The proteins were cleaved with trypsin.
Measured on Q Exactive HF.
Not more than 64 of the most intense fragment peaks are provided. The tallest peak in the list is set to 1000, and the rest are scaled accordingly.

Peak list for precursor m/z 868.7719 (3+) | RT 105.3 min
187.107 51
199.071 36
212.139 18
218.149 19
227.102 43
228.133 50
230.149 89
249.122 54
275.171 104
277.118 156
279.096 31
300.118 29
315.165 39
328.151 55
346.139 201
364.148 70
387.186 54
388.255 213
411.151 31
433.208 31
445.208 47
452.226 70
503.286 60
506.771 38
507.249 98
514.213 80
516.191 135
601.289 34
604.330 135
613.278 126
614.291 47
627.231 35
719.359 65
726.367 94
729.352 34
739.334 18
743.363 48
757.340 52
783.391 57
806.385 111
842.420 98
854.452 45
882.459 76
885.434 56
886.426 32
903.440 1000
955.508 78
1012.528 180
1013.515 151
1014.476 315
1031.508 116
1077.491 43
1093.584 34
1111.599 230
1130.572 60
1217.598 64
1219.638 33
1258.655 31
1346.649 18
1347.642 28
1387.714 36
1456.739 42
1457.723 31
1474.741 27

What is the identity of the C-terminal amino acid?
K, that is, lysine.

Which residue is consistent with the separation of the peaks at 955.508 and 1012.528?
Observed 57.020, residue mass 57.021, matched to glycine (G).

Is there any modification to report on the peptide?
Modifications to report: none.

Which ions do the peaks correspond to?
218.149 y_2 +AK, 275.171 y_3 +G, 388.255 y_4 +L, 503.286 y_5 +D, 604.330 y_6 +T, 719.359 y_7 +D, 806.385 y_8 +S, 903.440 y_9 +P, 452.226 y_9²⁺, 1031.508 y_10 +Q, 1130.572 y_11 +V, 1217.598 y_12 +S, 1346.649 y_13 +E, 230.149 b_2 +TK, 743.363 b_7, 842.420 b_8 +V, 955.508 b_9 +I, 1012.528 b_10 +G, 506.771 b_10²⁺, 1111.599 b_11 +V, 1258.655 b_12 +F, 1387.714 b_13 +E, 1474.741 b_14 +S, 885.434 y_9-H2O, 886.426 y_9-NH3, 1014.476 y_10-NH3, 507.249 y_10-H2O²⁺, 212.139 b_2-H2O, 1093.584 b_11-H2O, 1456.739 b_14-H2O, 1457.723 b_14-NH3, 729.352 b_14-NH3²⁺, 187.107 SV internal, 227.102 PE internal, 228.133 VQ internal, 249.122 FE-CO internal, 277.118 FE internal, 300.118 PSD internal, 315.165 SVQ internal, 328.151 PET internal, 346.139 FES-H2O internal, 364.148 FES internal, 387.186 TGEV internal, 433.208 GVFE internal, 514.213 PETGE internal, 516.191 PSDTD internal, 613.278 PETGEV internal, 1347.642 y_13 13C

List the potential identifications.
TKPETGEVIGVFESVQPSDTDLGAK
Match confidence: high

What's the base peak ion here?
The ion at m/z 903.440 is y_9, corresponding to the last 9 residues (PSDTDLGAK), charge 1+.

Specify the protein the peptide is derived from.
33 kDa subunit of oxygen evolving system of photosystem II (LOC100792252, I1MNK0), residues 290 to 314 (shared; other genes: 2).

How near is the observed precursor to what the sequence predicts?
The m/z should be 868.7728 in theory, so the error is -1.1 ppm.